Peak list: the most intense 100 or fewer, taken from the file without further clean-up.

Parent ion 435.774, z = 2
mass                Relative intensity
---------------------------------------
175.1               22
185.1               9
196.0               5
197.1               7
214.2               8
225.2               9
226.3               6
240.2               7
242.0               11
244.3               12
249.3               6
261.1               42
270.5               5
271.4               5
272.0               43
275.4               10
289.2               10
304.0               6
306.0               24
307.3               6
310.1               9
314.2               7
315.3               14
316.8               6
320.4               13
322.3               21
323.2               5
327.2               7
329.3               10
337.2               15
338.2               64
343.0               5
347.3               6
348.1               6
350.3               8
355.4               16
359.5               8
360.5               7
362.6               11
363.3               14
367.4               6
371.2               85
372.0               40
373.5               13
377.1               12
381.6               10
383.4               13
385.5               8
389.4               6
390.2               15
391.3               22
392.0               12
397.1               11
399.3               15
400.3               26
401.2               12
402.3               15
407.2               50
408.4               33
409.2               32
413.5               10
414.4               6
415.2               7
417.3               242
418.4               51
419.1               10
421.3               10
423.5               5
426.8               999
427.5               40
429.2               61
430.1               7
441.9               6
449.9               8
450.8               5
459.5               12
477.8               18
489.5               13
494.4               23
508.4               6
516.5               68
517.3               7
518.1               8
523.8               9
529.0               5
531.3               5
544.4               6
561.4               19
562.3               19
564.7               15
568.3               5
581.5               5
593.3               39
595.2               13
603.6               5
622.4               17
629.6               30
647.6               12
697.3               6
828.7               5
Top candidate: QLIVGVNK
ID confidence: fair, 75%
Also possible: LKP[Oxidation]VELR - speculative, 15%
The fragments do not clearly separate these candidates.
Neutral mass: 869.533 Da
Interpreted peaks under the best match:
m/z 261.1: y2
m/z 338.2: b3-NH3
m/z 400.3: y4-NH3
m/z 417.3: y4
m/z 418.4: y4 M+1
m/z 426.8: precursor-H2O(2+)
m/z 494.4: b5-NH3
m/z 516.5: y5
m/z 517.3: y5 M+1
m/z 629.6: y6

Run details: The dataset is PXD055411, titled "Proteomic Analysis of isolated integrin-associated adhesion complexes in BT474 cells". The sample comes from Homo sapiens. Integrin-associated adhesion complexes were isolated from HER2-positive BT474 breast cancer cells plated on different extracellular matrix substrates (fibronectin, collagen, latency-associated peptide) and analysed by proteomics. The study relates to adhesion and receptor trafficking in the context of trastuzumab response, with repeated independent experiments each run as several fractions. Conditions of this sample: strain: BT474; material: isolated integrin-associated adhesion complexes. What were the spectra measured on? LTQ FT. Fragment tolerance: 0.5 m/z.